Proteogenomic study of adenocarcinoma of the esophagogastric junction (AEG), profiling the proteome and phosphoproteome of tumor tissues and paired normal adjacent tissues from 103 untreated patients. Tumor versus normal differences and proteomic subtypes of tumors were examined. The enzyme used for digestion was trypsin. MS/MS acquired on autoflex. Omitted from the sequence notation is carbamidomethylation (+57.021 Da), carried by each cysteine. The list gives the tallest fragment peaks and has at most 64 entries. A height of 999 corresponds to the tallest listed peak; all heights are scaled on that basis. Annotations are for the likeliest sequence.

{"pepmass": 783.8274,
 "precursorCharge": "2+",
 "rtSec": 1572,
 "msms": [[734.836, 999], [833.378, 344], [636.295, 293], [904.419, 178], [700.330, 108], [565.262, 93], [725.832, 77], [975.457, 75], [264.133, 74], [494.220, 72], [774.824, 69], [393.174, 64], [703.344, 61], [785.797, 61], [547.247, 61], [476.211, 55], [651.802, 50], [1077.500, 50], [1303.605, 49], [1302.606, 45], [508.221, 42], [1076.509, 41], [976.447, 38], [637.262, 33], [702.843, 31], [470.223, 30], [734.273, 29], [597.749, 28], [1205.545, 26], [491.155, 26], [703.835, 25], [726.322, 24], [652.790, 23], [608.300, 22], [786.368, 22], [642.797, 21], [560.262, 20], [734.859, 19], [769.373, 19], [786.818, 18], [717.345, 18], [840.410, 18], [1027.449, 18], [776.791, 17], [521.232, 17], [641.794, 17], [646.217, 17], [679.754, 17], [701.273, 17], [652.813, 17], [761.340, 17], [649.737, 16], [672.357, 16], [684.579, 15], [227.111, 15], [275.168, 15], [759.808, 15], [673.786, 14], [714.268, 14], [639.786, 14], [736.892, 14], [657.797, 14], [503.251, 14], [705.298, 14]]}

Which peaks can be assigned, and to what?
508.22 -> y4; 637.26 -> y5; 833.38 -> y7; 904.42 -> y8; 975.46 -> y9; 1076.51 -> y10; 1205.55 -> y11; 1302.61 -> y12; 651.80 -> y12(2+); 700.33 -> y13(2+); 491.16 -> b4; 734.27 -> b7; 642.80 -> y12-H2O(2+); 264.13 -> b3-H3PO4; 393.17 -> b4-H3PO4; 494.22 -> b5-H3PO4; 565.26 -> b6-H3PO4; 636.30 -> b7-H3PO4; 734.84 -> parent-H3PO4(2+); 774.82 -> parent-H2O(2+); 470.22 -> int PETAA; 1303.61 -> y12 isotope

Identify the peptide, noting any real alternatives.
S[Phospho]PPETAAPVEDM[Oxidation]AR (prob. 99%)

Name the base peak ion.
The peak at m/z 734.836 is assigned to parent-H3PO4(2+), which represents the whole peptide after loss of phosphoric acid.

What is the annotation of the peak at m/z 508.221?
The peak at m/z 508.221 is the ion y4, which here means the last 4 residues (DMAR), charge 1+.

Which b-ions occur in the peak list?
b4 and b7.

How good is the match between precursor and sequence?
Theoretical m/z = 783.8289, thus error = -1.9 ppm.